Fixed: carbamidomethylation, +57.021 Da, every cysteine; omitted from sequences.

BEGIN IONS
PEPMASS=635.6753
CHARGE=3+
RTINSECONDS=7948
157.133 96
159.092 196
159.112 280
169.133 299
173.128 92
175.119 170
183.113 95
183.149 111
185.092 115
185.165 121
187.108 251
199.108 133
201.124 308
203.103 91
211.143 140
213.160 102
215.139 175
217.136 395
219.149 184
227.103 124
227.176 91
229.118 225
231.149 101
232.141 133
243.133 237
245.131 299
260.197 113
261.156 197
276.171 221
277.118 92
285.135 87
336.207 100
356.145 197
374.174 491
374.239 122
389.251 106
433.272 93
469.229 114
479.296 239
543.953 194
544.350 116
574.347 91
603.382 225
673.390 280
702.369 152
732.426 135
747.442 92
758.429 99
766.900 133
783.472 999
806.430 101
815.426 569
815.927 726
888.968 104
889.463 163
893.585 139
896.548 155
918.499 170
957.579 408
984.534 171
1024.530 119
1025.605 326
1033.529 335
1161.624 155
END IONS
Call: KFPEELKDWETILTR
Confidence: firm
Runners-up: none found
PTMs: none; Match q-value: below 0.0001; From protein: NADH-quinone oxidoreductase subunit C/D 1 (nuoC1, O66826); Residues: 391-405; Protein's organism: Aquifex aeolicus; Order not fixed by the main ion series: E5-L6, T11-I12
Explained peaks: 159.09 [imm W], 175.12 [y(1)], 276.17 [b(2)], 356.15 [internal PEE], 389.25 [y(3)], 469.23 [internal PEEL], 543.95 [y(13) 3+], 603.38 [y(5)], 702.37 [y(11) 2+], 732.43 [y(6)], 766.90 [y(12) 2+], 806.43 [b(13)-H2O 2+], 815.43 [b(13) 2+], 815.93 [b(13) 2+ iso1], 888.97 [y(14) 2+], 889.46 [y(14) 2+ iso1], 918.50 [y(7)], 1033.53 [y(8)], 1161.62 [y(9)]

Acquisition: The sample was prepared from Aquifex aeolicus. Recorded for this sample: strain: VF5; material: cells; medium: SME mineral medium with thiosulfate under H2/CO2; time: late exponential phase; extract: total protein extract (5% SDS), S-Trap digestion. The peptides result from digestion with trypsin. Mass spectrometer: Q Exactive. Fragmentation method: HCD.